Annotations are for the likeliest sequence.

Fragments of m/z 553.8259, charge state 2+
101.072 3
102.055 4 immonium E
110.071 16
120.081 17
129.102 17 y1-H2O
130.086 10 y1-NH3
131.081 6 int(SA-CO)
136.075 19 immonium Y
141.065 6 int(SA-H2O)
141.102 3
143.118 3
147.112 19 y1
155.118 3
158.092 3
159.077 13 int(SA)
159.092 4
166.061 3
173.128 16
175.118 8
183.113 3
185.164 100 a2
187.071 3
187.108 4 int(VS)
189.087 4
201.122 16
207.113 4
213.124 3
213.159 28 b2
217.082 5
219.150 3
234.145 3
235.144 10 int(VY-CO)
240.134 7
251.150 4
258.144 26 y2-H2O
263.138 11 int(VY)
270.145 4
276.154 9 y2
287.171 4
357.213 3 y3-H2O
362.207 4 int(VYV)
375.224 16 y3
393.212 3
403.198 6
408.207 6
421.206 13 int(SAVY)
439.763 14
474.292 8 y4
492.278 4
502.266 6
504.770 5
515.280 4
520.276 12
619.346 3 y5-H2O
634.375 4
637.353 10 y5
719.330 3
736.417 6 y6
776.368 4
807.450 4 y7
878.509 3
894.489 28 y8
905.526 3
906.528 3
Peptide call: LVSAVYVVEK, 99%
PTMs: none
Elemental formula: C52H87N11O15
Error: -1.0 ppm
Bond coverage: 8 of 9
Source protein: Succinate--CoA ligase [ADP-forming] subunit beta, mitochondrial (DASC09_016000, A0AAV5QIG4)
Residues: 123-132
Precursor neutral mass: 1105.637 Da
Stretches of unproven order: L1-V2

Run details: Species of origin: Saccharomycopsis capsularis. Sample details: strain: CBS 5064; material: cells; treatment: sporulation conditions; medium: YM agar; time: 24 days at 25 °C. The digest was prepared with trypsin. Instrument: Q Exactive, HCD.